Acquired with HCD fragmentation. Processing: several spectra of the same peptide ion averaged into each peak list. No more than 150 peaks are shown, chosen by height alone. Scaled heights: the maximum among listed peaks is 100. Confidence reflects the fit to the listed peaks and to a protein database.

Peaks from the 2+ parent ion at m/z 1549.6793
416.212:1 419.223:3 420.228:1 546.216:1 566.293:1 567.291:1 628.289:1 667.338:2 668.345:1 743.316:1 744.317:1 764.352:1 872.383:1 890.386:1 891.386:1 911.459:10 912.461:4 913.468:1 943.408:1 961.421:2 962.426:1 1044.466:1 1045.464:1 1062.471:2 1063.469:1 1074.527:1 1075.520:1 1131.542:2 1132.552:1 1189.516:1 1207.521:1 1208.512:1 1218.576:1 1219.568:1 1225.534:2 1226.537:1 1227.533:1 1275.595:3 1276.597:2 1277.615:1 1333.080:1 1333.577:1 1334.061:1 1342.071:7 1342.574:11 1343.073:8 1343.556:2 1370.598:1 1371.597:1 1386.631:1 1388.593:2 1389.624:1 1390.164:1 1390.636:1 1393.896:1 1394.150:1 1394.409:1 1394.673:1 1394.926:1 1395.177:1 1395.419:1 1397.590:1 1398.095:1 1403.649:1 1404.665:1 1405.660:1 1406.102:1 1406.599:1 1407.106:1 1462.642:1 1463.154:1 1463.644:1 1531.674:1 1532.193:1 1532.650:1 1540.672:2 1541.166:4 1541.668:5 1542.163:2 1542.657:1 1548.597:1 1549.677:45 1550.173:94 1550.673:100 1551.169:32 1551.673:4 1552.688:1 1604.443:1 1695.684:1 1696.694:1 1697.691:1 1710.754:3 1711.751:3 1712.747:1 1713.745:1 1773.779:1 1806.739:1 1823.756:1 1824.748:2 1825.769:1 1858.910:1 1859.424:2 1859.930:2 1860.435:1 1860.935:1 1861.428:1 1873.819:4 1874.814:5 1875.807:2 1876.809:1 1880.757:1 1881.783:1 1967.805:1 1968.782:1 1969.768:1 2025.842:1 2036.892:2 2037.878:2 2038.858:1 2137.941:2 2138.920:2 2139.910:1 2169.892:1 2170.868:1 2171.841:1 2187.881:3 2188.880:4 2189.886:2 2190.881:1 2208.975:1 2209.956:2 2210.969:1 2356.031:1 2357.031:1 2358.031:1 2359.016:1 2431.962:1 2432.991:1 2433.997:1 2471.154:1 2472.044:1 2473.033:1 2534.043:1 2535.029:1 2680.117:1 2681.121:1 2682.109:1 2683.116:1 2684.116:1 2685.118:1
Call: SSLQPDDFATYYC(+57.02)FQGSGYPFTFGGGTK (99%)
Modified residues: carbamidomethylation on C13; Formula: C142H192N32O45S; Theoretical neutral mass: 3097.3440 Da; Matched intensity: 93%; Bond coverage: 19 of 27
Interpreted peaks: 416.21 (b4); 419.22 (y5); 420.23 (y5 iso1); 546.22 (internal PDDFA); 566.29 (y6); 567.29 (y6 iso1); 628.29 (b6); 667.34 (y7); 668.35 (y7 iso1); 743.32 (b7); 744.32 (b7 iso1); 872.38 (b8-H2O); 890.39 (b8); 891.39 (b8 iso1); 911.46 (y9); 912.46 (y9 iso1); 913.47 (y9 iso2); 943.41 (b9-H2O); 961.42 (b9); 962.43 (b9 iso1); 1044.47 (b10-H2O); 1045.46 (b10-H2O iso1); 1062.47 (b10); 1063.47 (b10 iso1); 1074.53 (y10); 1075.52 (y10 iso1); 1131.54 (y11); 1132.55 (y11 iso1); 1207.52 (b11-H2O); 1208.51 (b11-H2O iso1); 1218.58 (y12); 1219.57 (y12 iso1); 1225.53 (b11); 1226.54 (b11 iso1); 1227.53 (b11 iso2); 1275.60 (y13); 1276.60 (y13 iso1); 1277.62 (y13 iso2); 1333.08 (y24-H2O++); 1333.58 (y24-H2O++ iso1); 1334.06 (y24-H2O++ iso2); 1342.07 (y24++); 1342.57 (y24++ iso1); 1343.07 (y24++ iso2); 1343.56 (y24++ iso3); 1370.60 (b12-H2O); 1371.60 (b12-H2O iso1); 1386.63 (y14-NH3); 1388.59 (b12); 1397.59 (y25-NH3++); 1398.10 (y25-NH3++ iso1); 1403.65 (y14); 1404.67 (y14 iso1); 1405.66 (y14 iso2); 1406.10 (y25++); 1406.60 (y25++ iso1); 1407.11 (y25++ iso2); 1462.64 (y26++); 1463.15 (y26++ iso1); 1463.64 (y26++ iso2); 1540.67 (parent-H2O++); 1541.17 (parent-NH3++); 1541.67 (parent-NH3++ iso1); 1542.16 (parent-NH3++ iso2); 1542.66 (parent-NH3++ iso3); 1549.68 (parent++); 1550.17 (parent++ iso1); 1550.67 (parent++ iso2); 1551.17 (parent++ iso3); 1695.68 (b14); 1696.69 (b14 iso1); 1697.69 (b14 iso2); 1710.75 (y16); 1711.75 (y16 iso1); 1712.75 (y16 iso2); 1713.75 (y16 iso3); 1806.74 (b15-NH3); 1823.76 (b15); 1824.75 (b15 iso1); 1825.77 (b15 iso2); 1873.82 (y17); 1874.81 (y17 iso1); 1875.81 (y17 iso2); 1876.81 (y17 iso3); 1880.76 (b16); 1881.78 (b16 iso1); 1967.81 (b17); 1968.78 (b17 iso1); 1969.77 (b17 iso2); 2036.89 (y18); 2037.88 (y18 iso1); 2038.86 (y18 iso2); 2137.94 (y19); 2138.92 (y19 iso1); 2139.91 (y19 iso2); 2169.89 (b19-H2O); 2170.87 (b19-NH3); 2171.84 (b19-NH3 iso1); 2187.88 (b19); 2188.88 (b19 iso1); 2189.89 (b19 iso2); 2190.88 (b19 iso3); 2208.98 (y20); 2209.96 (y20 iso1); 2210.97 (y20 iso2); 2356.03 (y21); 2357.03 (y21 iso1); 2358.03 (y21 iso2); 2359.02 (y21 iso3); 2680.12 (b23); 2681.12 (b23 iso1); 2682.11 (b23 iso2); 2683.12 (b23 iso3)